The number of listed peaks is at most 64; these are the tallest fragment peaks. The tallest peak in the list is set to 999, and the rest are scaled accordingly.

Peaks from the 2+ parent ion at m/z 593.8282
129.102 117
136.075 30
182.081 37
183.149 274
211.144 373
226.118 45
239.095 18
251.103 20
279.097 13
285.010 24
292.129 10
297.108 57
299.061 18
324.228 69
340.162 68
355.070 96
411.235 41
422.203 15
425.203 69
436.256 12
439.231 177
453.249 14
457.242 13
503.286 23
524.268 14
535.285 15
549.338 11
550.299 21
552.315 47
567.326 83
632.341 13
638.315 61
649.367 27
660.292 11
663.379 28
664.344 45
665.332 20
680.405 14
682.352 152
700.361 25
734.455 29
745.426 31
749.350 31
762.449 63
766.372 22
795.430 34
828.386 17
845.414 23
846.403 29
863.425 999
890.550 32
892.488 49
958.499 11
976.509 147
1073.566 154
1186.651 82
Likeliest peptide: LPLPQNVKDY
Confidence: 0.99
Competing matches: nothing close
Modified residues: none
Precursor mass error: +2.1 ppm
Intensity explained: 83%
Bond coverage: 9 of 9
Source protein: Translation initiation factor eIF2 assembly protein (CDC123, O75794)
Location: 28-37
Protein's organism: Homo sapiens
Assignments:
182.081	y1 +Y
297.108	y2 +D
425.203	y3 +K
524.268	y4 +V
638.315	y5 +N
766.372	y6 +Q
863.425	y7 +P
976.509	y8 +L
1073.566	y9 +P
211.144	b2 +LP
324.228	b3 +L
549.338	b5 +PQ
663.379	b6 +N
762.449	b7 +V
890.550	b8 +K
503.286	b9²⁺ +D
279.097	y2-H2O
749.350	y6-NH3
845.414	y7-H2O
846.403	y7-NH3
958.499	y8-H2O
745.426	b7-NH3
183.149	a2
734.455	a7
1186.651	prec
226.118	int. PQ
340.162	int. PQN
436.256	int. PLPQ
439.231	int. PQNV
457.242	int. NVKD
550.299	int. PLPQN
567.326	int. PQNVK
649.367	int. PLPQNV
682.352	int. PQNVKD
136.075	imm(Y)

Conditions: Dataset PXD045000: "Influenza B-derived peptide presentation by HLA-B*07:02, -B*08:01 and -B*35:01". Species sampled: Homo sapiens. Sample conditions: strain: C1R.B*35:01; material: B-lymphoblastoid cells; genotype: transfected with HLA-B*35:01; treatment: uninfected; extract: HLA class I peptides immunopurified with W6/32 antibody; fraction: pool 7. These peptides were analyzed without prior protease digestion. The mass spectrometer was Q Exactive.